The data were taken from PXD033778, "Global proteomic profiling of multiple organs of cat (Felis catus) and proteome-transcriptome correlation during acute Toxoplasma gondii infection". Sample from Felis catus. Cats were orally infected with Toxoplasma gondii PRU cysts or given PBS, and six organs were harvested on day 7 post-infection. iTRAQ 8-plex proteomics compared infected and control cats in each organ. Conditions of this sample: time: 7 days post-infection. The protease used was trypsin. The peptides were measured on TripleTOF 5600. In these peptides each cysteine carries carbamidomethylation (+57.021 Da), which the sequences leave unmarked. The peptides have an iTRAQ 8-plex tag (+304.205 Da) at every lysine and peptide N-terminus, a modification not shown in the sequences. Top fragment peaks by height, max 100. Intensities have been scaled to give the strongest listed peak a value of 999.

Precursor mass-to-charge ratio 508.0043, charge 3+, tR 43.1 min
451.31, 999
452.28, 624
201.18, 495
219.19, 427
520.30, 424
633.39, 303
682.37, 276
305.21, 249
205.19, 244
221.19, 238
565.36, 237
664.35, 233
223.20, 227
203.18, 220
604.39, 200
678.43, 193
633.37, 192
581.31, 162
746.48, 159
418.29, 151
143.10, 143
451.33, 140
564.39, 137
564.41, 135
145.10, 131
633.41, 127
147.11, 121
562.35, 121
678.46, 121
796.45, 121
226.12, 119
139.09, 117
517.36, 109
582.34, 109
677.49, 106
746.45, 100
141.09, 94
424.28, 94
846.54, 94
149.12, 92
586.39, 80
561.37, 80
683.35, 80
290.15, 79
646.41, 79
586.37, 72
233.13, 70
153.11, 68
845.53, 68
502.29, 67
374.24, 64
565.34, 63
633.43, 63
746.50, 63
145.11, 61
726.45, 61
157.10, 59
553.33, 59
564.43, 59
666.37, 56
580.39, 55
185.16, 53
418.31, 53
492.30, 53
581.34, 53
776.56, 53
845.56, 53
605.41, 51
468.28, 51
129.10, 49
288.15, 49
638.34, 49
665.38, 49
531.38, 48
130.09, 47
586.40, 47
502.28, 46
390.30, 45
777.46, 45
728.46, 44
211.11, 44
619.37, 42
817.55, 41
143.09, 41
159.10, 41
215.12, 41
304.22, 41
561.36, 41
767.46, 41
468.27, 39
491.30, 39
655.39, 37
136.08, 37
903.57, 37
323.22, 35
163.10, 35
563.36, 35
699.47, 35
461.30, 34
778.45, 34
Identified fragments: 451.31: y1, 564.41: y2, 677.49: y3, 776.56: y4, 520.30: b2, 633.39: b3, 746.48: b4, 845.53: b5, 502.29: b2-H2O, 728.46: b4-H2O, 492.30: a2, 817.55: a5
Candidate: SQLIVLLK
How sure: almost certain
Close rivals: -
Formula: C57[13C]14H128N16[15N]2O17 | Error: -13.4 ppm | Intensity explained: 21% | Cleavages seen: 6 of 7 | Source protein: Chloride channel protein (CLCN7, A0ABI7WDW0) | Residues: 686-693 | Residues whose order the peaks leave open: S1-Q2